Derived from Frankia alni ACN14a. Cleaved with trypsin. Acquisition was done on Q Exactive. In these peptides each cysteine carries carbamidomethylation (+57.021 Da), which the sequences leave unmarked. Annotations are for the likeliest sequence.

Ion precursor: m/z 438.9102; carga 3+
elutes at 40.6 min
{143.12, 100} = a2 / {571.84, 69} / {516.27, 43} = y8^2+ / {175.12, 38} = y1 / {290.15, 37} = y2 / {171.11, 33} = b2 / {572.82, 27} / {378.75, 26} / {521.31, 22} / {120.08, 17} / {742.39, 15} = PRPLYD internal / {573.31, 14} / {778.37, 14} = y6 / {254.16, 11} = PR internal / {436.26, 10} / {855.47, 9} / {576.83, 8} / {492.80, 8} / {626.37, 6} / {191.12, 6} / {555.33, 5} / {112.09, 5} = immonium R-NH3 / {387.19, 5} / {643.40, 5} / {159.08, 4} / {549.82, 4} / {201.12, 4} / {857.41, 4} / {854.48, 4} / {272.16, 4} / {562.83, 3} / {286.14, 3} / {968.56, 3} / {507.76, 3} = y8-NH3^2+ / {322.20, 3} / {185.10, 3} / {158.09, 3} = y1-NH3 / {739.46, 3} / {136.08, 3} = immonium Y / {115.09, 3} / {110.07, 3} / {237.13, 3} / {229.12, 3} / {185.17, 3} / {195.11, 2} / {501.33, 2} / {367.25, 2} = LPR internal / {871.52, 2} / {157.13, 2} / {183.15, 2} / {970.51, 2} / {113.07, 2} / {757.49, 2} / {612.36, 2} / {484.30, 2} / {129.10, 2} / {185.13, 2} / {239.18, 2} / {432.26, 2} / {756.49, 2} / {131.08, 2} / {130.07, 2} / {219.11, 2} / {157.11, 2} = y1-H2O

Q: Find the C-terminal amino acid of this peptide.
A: Arginine, written R.

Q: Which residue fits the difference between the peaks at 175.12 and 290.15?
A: A gap of 115.03 fits aspartate (D), residue mass 115.03.

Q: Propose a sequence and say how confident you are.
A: GLLPRPLYDDR
Probability: 99%
Probably co-isolated: AVTGLDLAAAVRR/3 at m/z 438.26, with b3 272.16, y4 501.33, y6 643.40, y7 756.49, y8 871.52